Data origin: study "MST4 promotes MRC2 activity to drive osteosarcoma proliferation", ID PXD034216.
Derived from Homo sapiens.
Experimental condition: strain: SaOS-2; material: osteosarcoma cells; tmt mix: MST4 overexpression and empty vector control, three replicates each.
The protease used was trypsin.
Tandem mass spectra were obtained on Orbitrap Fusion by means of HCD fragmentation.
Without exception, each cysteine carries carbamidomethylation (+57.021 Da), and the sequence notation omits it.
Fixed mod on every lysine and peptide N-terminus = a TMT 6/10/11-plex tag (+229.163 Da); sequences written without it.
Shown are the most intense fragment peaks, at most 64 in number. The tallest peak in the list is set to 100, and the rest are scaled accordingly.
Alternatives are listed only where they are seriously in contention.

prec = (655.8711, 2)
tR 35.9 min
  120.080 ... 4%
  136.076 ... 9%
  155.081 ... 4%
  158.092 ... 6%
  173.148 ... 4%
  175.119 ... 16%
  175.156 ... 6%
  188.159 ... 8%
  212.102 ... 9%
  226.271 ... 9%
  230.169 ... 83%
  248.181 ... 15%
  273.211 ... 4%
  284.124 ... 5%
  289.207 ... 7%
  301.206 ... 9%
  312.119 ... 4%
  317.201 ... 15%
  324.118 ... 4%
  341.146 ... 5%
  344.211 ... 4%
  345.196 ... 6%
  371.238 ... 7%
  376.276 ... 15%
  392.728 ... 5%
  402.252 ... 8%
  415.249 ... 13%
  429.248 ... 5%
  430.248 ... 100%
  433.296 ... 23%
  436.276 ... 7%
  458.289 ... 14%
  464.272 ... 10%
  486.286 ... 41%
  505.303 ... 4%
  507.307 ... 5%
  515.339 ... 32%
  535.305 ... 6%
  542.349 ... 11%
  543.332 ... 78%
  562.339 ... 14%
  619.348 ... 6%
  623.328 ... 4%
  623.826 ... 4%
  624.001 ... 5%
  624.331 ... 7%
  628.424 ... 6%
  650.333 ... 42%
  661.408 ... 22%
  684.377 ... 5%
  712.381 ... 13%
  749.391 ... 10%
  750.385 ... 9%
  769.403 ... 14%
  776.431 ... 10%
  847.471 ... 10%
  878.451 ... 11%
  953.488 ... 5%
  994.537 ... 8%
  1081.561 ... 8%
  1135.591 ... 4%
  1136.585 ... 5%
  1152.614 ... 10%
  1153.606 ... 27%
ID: SFADVEGK, probability 0.99
Modifications: only the fixed ones; Molecular formula: C53[13C]8H97N11[15N]2O18; Mass error: -0.5 ppm; Bond coverage: 7 of 7; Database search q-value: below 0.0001; Source protein: tRNA (32-2'-O)-methyltransferase regulator THADA (THADA, Q6YHU6); Observed mass: 1309.728 Da; Residues whose order the peaks leave open: none
Ions assigned: y1 (376.276), y2 (433.296), y3 (562.339), y4 (661.408), y5 (776.431), y6 (847.471), y7 (994.537), b1 (317.201), b2 (464.272), b3 (535.305), b4 (650.333), b6 (878.451), a1 (289.207), a2 (436.276), a3 (507.307), imm F (120.080), intact tag (230.169)